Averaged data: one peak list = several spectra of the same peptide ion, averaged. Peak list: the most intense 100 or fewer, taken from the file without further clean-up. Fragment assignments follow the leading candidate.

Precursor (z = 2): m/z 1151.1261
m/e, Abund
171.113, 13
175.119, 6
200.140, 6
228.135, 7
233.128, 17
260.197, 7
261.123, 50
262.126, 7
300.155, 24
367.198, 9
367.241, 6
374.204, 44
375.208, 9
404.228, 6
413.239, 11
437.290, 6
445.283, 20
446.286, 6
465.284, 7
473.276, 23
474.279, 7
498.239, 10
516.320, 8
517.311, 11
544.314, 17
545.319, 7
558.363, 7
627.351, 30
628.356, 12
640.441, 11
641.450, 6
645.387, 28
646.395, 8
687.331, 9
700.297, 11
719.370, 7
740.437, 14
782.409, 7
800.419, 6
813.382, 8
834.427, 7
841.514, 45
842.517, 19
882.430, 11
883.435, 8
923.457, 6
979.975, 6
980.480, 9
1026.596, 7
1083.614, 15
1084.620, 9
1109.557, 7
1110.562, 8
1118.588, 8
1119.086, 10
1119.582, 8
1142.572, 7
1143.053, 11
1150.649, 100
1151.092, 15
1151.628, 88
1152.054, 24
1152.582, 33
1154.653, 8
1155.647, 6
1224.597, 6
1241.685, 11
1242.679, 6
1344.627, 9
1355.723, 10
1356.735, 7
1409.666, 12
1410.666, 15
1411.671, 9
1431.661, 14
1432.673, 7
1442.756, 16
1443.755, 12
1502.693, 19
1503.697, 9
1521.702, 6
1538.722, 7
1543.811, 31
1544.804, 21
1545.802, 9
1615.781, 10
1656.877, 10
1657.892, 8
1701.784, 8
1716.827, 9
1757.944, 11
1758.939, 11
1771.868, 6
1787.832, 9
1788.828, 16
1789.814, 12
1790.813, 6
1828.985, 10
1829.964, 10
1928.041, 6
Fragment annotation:
b2: 261.123
y8: 841.514
b3: 374.204
y16: 1543.811
b6-H2O: 627.351
y6: 645.387
b4: 473.276
y16 isotope: 1544.804
y4: 445.283
y8 isotope: 842.517
b5: 544.314
a2: 233.128
y15: 1442.756
y11: 1083.614
b7-H2O: 740.437
int(VA): 171.113
y15 isotope: 1443.755
b6-H2O isotope: 628.356
y13: 1241.685
y18 isotope: 1758.939
y18: 1757.944
b17: 1656.877
y19: 1828.985
y19 isotope: 1829.964
y14: 1355.723
y11 isotope: 1084.620
b3 isotope: 375.208
y16 2nd isotope: 1545.802
y12: 1154.653
b17 isotope: 1657.892
y6 isotope: 646.395
a5: 516.320
y5: 558.363
int(NL): 228.135
y14 isotope: 1356.735
y10: 1026.596
y2: 260.197
b5 isotope: 545.319
b2 isotope: 262.126
b4 isotope: 474.279
int(NL-CO): 200.140
b20: 1928.041
y4 isotope: 446.286
y13 isotope: 1242.679
y12 isotope: 1155.647
Proposed sequence: PYIVATITSNSAGGQPVSLANLK 99%
Chemical formula: C102H169N27O33; Explained intensity: 48%; Bonds covered: 17 of 22; Protein: Tryptophanase (tnaA, P0A853); Organism: Escherichia coli

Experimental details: Material from Escherichia coli was analysed. Precursor fragmentation: HCD.